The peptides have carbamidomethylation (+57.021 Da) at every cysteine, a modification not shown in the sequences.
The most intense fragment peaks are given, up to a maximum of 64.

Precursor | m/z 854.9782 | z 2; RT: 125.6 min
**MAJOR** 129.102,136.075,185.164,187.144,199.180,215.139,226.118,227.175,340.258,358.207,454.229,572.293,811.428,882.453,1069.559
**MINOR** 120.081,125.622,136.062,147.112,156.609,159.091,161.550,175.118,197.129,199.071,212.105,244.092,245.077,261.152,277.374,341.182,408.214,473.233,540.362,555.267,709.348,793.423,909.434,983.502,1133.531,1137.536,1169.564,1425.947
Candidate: LLLVTDATAPAGLDPNK [99%]
Molecular formula: C76H129N19O25; Monoisotopic mass: 1707.9407 Da; Share of listed intensity explained: 59%; Protein match: N-acetylglucosamine-6-phosphate deacetylase (nagA, B4ESI9); Species: Proteus mirabilis; Measured neutral mass: 1707.942 Da; Residues whose order the peaks leave open: V4-T5, D6-A7, P10-L13
Assigned peaks: 129.102 y1-18, 147.112 y1, 199.180 a2, 226.118 int. PAG, 227.175 b2, 261.152 y2, 340.258 b3, 341.182 y3-17, 358.207 y3, 454.229 int. PAGLD, 473.233 y4, 793.423 y8-18, 811.428 y8, 882.453 y9, 983.502 y10, 1169.564 y12

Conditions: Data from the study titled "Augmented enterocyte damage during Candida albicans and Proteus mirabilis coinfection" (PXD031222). Organisms in this study: Candida albicans and Proteus mirabilis HI4320. Sample conditions: strain: HI4320; medium: KBM cell culture medium; treatment: none (unconditioned medium); time: 5 h. Digestion was done with trypsin. MS/MS acquired on Q Exactive HF.